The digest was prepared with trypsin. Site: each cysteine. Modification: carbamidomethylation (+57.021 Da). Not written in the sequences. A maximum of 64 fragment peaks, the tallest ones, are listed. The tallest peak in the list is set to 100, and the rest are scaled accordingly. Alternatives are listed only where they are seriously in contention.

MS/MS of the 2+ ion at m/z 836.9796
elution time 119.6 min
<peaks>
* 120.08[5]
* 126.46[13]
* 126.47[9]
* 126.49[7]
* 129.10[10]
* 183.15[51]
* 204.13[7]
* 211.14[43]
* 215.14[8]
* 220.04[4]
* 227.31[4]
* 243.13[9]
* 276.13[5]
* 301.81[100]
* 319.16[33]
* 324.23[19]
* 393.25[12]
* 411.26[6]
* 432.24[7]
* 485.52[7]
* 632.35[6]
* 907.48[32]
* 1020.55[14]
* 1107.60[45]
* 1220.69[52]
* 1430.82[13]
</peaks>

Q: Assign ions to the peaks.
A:
204.13 → y2
319.16 → y3
432.24 → y4
632.35 → y6
907.48 → y8
1020.55 → y9
1107.60 → y10
1220.69 → y11
1430.82 → y13
243.13 → b2
129.10 → y1-H2O
215.14 → a2
183.15 → internal-PI-CO
211.14 → internal-PI
276.13 → internal-FQ
324.23 → internal-PIL
411.26 → internal-PILS
120.08 → Imm-F

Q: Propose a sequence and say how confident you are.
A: LEPILSIFQSLLN[Deamidated]GK
Est. probability: 0.99
Not ruled out: none close